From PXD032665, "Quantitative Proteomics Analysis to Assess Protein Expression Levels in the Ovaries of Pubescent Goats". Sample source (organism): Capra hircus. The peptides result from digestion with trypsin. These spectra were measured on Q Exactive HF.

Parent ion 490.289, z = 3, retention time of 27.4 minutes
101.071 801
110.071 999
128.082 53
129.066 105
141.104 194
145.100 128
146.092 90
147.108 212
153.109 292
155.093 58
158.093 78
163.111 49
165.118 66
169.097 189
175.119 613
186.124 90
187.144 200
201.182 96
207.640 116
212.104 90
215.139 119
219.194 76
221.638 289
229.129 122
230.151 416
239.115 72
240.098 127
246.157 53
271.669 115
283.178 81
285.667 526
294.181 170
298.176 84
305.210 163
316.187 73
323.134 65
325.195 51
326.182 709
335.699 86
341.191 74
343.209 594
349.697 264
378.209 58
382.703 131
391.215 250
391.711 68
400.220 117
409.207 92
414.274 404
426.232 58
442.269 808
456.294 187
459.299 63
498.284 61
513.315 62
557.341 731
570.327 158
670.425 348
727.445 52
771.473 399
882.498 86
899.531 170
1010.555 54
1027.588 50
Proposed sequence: (itraq8)-HQQTITIPAR (0.99)
Formula: C57[13C]7H109N20[15N]O18
Backbone bonds with an ion: 9 of 9
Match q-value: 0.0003
Neutral mass: 1467.845 Da
Residues the ladder does not order: none
Peak identities:
y1 175.119
y2 246.157
y3 343.209
y4 456.294
y5 557.341
y6 670.425
y7 771.473
y8 899.531
y9 1027.588
b1 442.269
b1 2+ 221.638
b2 570.327
b2 2+ 285.667
b3 2+ 349.697
b4 2+ 400.220
y1-NH3 158.093
y2-NH3 229.129
y3-NH3 326.182
y8-NH3 882.498
y9-NH3 1010.555
b3-NH3 2+ 341.191
b4-H2O 2+ 391.215
b4-NH3 2+ 391.711
b6-H2O 2+ 498.284
a1 414.274
int(PA) 169.097
int(TI-CO) 187.144
int(TI) 215.139
int(TIT-H2O) 298.176
int(TIT) 316.187
immonium Q 101.071
immonium H 110.071